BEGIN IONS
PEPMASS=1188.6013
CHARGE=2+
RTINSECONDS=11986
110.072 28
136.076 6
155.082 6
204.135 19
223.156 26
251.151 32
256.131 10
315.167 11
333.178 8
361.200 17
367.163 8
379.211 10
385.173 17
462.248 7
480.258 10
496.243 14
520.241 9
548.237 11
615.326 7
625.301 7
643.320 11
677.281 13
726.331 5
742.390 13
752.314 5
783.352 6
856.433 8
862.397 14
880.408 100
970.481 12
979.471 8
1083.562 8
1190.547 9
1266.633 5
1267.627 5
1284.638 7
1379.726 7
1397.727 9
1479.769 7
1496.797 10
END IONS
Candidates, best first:
1) HLQTYVNNLNSLVPGTEYEGK (near certain)
Elemental formula: C105H162N28O35
Calculated monoisotopic mass: 2375.1757 Da
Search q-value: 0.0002
Ions assigned: 110.072 (immonium H), 136.076 (immonium Y), 155.082 (int. PG), 204.135 (y_2+), 223.156 (a_2+), 251.151 (b_2+), 256.131 (int. PGT), 315.167 (y_3-H2O+), 333.178 (y_3+), 361.200 (b_3-H2O+), 379.211 (b_3+), 385.173 (int. PGTE), 462.248 (b_4-H2O+), 480.258 (b_4+), 496.243 (y_4+), 548.237 (int. PGTEY), 615.326 (a_5+), 643.320 (b_5+), 677.281 (int. PGTEYE), 726.331 (y_6+), 742.390 (b_6+), 783.352 (y_7+), 856.433 (b_7+), 862.397 (y_8-H2O+), 880.408 (y_8+), 970.481 (b_8+), 979.471 (y_9+), 1083.562 (b_9+), 1266.633 (b_11-H2O+), 1267.627 (b_11-H2O+ iso1), 1284.638 (b_11+), 1397.727 (b_12+), 1479.769 (b_13-NH3+), 1496.797 (b_13+)

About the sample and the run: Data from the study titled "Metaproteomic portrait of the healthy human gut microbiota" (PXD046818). Recorded for this sample: organism: human gut metagenome; material: feces; clinical group: healthy. The digesting enzyme was trypsin. Fragmentation: HCD; instrument: orbitrap.